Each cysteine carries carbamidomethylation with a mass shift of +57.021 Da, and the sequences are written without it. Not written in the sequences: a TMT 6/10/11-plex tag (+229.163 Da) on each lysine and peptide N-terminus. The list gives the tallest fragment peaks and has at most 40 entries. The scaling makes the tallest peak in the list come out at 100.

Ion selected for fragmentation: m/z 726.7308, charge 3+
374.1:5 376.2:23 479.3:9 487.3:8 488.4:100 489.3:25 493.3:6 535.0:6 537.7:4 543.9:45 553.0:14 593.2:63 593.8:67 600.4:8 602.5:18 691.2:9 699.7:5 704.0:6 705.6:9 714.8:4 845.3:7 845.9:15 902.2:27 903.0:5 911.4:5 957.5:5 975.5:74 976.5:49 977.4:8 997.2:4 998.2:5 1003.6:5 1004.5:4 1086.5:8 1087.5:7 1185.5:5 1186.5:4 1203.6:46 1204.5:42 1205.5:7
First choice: TAYSTSYTVPM[+15.9949]ELLK, 90%
Mods: oxidation on M11
Formula: C93[13C]8H162N18[15N]2O30S
Error: +0.5 ppm
Share of listed intensity explained: 75%
Backbone bonds with an ion: 5 of 14
Source protein: Isoform 2 of C-terminal-binding protein 2 (Ctbp2, P56546-2)
Species: Mus musculus
Order taken from the database: T1-Y7, P10-L13
Ion assignments: 488.4 [y6^2+]; 975.5 [y6]; 593.2 [b9-H2O^2+]; 976.5 [y6 isotope]; 1203.6 [b9]; 543.9 [b8-H2O^2+]; 1204.5 [b9 isotope]; 902.2 [b14^2+]; 489.3 [y2]; 376.2 [y1]; 602.5 [y3 or b9^2+]; 845.9 [b13^2+]; 553.0 [b8^2+]; 1086.5 [b8-H2O]; 1087.5 [b8-H2O isotope]; 493.3 [b7-H2O^2+]; 957.5 [y6-H2O]; 1003.6 [b7]; 537.7 [y7^2+]

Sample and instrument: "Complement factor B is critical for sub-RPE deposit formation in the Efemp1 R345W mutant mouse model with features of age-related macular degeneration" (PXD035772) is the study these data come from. Sample: Mus musculus. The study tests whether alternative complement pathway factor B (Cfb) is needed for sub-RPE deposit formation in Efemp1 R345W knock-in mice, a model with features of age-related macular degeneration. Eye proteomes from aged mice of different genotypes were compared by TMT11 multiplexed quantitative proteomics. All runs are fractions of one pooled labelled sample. Digestion of the proteins employed trypsin. Fragment spectra were generated by CID and measured on Orbitrap Fusion Lumos. Expect fragment mass errors of up to 0.5 m/z.